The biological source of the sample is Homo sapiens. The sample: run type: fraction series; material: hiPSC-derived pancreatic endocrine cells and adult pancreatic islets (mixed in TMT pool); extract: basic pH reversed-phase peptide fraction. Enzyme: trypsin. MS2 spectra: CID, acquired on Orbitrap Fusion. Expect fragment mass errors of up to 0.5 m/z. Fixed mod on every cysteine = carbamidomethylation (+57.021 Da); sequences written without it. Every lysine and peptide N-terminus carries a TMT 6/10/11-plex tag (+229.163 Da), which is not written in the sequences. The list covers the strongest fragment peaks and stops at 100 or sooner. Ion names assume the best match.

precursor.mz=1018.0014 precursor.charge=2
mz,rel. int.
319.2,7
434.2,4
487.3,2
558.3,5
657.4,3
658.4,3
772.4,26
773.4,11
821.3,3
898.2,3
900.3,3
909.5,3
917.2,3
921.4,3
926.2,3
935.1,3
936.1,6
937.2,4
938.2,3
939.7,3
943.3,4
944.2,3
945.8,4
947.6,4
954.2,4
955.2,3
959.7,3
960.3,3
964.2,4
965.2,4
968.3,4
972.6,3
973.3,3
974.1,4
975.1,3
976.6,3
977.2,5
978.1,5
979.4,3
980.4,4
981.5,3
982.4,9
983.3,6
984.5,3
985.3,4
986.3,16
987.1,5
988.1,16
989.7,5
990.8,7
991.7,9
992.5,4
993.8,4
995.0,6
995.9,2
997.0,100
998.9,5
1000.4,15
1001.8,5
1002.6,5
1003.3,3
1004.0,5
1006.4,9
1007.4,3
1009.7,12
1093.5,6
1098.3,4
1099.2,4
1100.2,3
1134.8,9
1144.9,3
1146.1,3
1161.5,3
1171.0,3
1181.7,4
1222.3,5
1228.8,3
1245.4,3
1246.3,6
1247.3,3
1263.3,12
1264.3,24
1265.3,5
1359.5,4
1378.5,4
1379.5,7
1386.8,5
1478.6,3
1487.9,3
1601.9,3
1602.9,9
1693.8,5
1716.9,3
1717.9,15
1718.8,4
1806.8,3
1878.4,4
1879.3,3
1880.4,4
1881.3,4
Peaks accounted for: 319.2 (y3), 434.2 (y4), 1263.3 (y10), 1378.5 (y11), 487.3 (b3), 558.3 (b4), 657.4 (b5), 772.4 (b6), 1601.9 (b12), 1716.9 (b13), 773.4 (b6 M+1)
Peptide candidates:
1. LGSAVDYYFIQDDGSR: 90%
Monoisotopic mass: 2033.9897 Da
Mass error: -0.7 ppm
Explained intensity: 13%
Bond coverage: 6 of 15
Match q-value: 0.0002
Protein match: DNA polymerase epsilon catalytic subunit A (POLE, Q07864)
Protein positions: 78-93
Species: Homo sapiens
Neutral mass: 2033.988 Da
Order not fixed by the main ion series: L1-S3, Y7-D12, G14-R16